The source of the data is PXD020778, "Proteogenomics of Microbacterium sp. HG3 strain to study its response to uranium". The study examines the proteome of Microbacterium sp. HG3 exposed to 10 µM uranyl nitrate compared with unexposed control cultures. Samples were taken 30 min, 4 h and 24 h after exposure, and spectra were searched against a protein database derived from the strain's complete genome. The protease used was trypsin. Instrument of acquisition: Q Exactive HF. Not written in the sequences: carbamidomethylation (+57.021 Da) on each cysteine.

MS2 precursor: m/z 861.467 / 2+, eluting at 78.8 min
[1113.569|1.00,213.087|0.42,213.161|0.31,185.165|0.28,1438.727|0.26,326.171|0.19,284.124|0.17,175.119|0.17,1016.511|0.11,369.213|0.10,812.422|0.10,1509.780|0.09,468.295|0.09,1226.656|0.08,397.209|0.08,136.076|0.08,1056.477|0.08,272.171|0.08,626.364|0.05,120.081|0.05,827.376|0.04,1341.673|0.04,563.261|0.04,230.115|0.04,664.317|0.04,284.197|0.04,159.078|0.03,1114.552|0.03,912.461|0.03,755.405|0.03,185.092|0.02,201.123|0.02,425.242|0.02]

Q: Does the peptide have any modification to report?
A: None.

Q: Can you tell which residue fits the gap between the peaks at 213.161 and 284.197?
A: The interval measures 71.036 and matches alanine (A), residue mass 71.037.

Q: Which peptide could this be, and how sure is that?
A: VIAPDLPGFGESAPVPR, 99%

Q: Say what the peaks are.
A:
immonium F	120.081
int SA	159.078
y1+	175.119
int PD-CO	185.092
a2+	185.165
int PD	213.087
b2+	213.161
y2+	272.171
int APD	284.124
b3+	284.197
int PDL	326.171
int IAPD	397.209
y4+	468.295
y6+	626.364
y7+	755.405
y8+	812.422
y10+	1016.511
y11+	1113.569
y12+	1226.656
y13+	1341.673
y14+	1438.727
y15+	1509.780
Likely interfering peptide: VLAHADFASIGTNDLTQYTMAADR [z=3] - y5+ 563.261, y7+ 827.376, b9+ 912.461, y9+ 1056.477